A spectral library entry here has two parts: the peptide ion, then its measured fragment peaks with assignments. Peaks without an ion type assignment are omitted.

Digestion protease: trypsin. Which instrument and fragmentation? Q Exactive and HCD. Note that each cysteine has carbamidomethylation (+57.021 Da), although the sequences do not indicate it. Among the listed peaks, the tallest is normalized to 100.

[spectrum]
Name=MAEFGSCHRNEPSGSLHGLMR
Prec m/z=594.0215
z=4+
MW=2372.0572
m/z	RA (%)	ion
175.090	81	a2
175.120	46	y1
201.087	19	int(AE)
203.085	74	b2
307.167	55	y5^2
332.127	14	b3
476.261	100	y4
527.777	32	y10^2
613.327	86	y5
632.295	63	y17^3
681.321	59	y18^3
727.378	19	y13^2
748.013	15	y20^3
748.347	39	y20^3 M+1
796.412	19	y7-NH3
870.461	20	y8
919.428	14	y16^2
947.945	54	y17^2
957.501	21	y9
1021.479	16	y18^2
1054.556	62	y10
Match confidence: secure

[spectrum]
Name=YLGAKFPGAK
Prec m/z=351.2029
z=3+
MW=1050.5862
m/z	RA (%)	ion
84.082	25	imm(K-NH3)
86.097	57	imm(L/I)
101.072	8	int(GA-CO)
120.081	24	imm(F)
129.067	3	int(GA)
129.103	54	y1-H2O
130.087	10	y1-NH3
136.076	100	imm(Y)
143.118	13	int(LG-CO)
147.113	10	y1
155.082	1	int(PG)
171.113	6	int(LG)
186.616	5	y4^2
200.139	4	y2-H2O
218.151	2	y2
226.118	6	int(PGA)
249.160	21	a2
275.172	8	y3
277.154	2	b2
315.685	2	y6-NH3^2
324.197	6	y6^2
359.720	2	y7^2
372.224	29	y4
388.227	13	y8^2
404.231	4	int(GAKF)
444.768	2	y9^2
519.292	18	y5
647.383	5	y6
Match confidence: secure